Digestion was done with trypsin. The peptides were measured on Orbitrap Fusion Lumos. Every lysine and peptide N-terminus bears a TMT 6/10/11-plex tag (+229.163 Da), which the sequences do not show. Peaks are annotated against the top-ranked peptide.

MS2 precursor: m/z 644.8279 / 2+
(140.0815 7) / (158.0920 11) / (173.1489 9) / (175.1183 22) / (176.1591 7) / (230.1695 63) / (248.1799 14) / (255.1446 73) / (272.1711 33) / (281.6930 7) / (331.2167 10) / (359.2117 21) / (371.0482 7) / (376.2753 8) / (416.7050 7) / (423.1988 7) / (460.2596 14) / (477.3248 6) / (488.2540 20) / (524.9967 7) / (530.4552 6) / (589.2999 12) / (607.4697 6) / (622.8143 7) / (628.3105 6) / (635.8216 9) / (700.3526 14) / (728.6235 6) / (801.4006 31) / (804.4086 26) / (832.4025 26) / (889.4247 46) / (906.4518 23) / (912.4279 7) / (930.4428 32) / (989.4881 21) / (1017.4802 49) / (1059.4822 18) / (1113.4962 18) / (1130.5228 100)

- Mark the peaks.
  175.1183 -> y(1) +R; 272.1711 -> y(2) +P; 700.3526 -> y(6); 801.4006 -> y(7) +T; 930.4428 -> y(8) +E; 359.2117 -> b(1) +E; 488.2540 -> b(2) +E; 589.2999 -> b(3) +T; 832.4025 -> b(5) +GW; 889.4247 -> b(6) +G; 1017.4802 -> b(7) +Q; 158.0920 -> y(1)-NH3; 255.1446 -> y(2)-NH3; 912.4279 -> y(8)-H2O; 628.3105 -> b(4)-H2O; 331.2167 -> a(1); 460.2596 -> a(2); 804.4086 -> a(5); 989.4881 -> a(7); 635.8216 -> precursor-H2O++; 230.1695 -> whole tag

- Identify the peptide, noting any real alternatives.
  #1 EETGWGQPR [0.99]

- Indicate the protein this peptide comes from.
  Branched-chain-amino-acid aminotransferase (BCAT2, A0A8C0RJF8), residues 171 to 179.